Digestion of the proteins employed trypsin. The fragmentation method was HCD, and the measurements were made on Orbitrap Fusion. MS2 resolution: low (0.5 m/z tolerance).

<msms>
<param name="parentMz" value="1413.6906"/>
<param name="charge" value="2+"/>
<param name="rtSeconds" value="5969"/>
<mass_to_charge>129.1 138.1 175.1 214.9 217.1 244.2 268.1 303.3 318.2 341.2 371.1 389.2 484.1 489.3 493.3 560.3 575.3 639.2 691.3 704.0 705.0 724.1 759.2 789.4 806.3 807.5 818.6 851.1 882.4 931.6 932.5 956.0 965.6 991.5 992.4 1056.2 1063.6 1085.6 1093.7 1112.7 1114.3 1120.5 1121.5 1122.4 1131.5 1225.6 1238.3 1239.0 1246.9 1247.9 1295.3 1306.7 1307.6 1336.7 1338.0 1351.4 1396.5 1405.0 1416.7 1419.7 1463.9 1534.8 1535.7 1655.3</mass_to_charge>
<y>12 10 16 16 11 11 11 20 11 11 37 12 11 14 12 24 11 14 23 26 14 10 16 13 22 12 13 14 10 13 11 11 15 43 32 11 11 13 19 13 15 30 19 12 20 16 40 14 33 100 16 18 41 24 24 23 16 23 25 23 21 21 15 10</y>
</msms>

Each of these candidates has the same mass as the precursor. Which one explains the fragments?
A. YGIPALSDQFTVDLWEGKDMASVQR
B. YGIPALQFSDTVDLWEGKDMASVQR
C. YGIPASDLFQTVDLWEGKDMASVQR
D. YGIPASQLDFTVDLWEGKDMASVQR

Select C (YGIPASDLFQTVDLWEGKDMASVQR). Matching the b and y ions to the spectrum gives 12 for A, 12 for B, 14 for C and 12 for D.

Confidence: secure, 99%
Fragment matches:
y1: 175.1
y2: 303.3
b5-18: 484.1
y4: 489.3
y5: 560.3
y6: 691.3
a8 or y7-17: 789.4
y7: 806.3
y7 isotope: 807.5
y9: 991.5
y9 isotope: 992.4
y10: 1120.5
y10 isotope: 1121.5
y22-18^2+: 1238.3
y22^2+: 1246.9
y11: 1306.7
y12: 1419.7
y13: 1534.8
y13 isotope: 1535.7